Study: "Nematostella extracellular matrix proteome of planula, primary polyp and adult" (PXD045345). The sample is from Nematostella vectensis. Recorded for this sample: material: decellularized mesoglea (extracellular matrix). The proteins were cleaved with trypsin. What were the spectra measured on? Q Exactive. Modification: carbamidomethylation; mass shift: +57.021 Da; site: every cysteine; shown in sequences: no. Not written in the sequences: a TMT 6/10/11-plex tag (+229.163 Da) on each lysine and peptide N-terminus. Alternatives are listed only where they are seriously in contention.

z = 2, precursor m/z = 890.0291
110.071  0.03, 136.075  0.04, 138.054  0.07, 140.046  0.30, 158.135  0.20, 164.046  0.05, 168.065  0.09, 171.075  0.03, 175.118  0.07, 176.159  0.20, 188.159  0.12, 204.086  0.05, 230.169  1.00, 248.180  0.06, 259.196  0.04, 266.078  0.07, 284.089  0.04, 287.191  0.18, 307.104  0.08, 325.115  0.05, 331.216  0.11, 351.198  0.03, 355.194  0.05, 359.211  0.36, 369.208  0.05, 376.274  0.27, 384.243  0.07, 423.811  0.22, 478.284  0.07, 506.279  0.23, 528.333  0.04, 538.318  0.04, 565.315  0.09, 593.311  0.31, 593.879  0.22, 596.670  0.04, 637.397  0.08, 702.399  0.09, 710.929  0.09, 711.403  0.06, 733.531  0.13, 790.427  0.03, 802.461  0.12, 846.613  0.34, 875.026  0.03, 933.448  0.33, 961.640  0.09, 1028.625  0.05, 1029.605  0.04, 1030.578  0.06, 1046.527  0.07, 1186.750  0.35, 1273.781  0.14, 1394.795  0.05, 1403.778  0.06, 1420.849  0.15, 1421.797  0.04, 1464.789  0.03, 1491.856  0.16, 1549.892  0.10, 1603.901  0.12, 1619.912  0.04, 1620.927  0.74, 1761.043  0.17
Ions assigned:
376.274 → y1 +K
733.531 → y2 +K
846.613 → y3 +I
961.640 → y4 +D
1186.750 → y6 +PQ
593.879 → y6++
1273.781 → y7 +S
637.397 → y7++
1420.849 → y8 +F
710.929 → y8++
359.211 → b1 +E
506.279 → b2 +F
593.311 → b3 +S
933.448 → b6 +PQD
1046.527 → b7 +I
1403.778 → b8 +K
702.399 → b8++
331.216 → a1
478.284 → a2
565.315 → a3
230.169 → whole tag
Plausible peptides:
1) EFSPQDIKK - 0.90
Modified residues: only the fixed ones; Matched intensity: 52%; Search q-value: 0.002; Species: Nematostella vectensis; Measured neutral mass: 1778.044 Da; Order not shown by the fragments: P4-Q5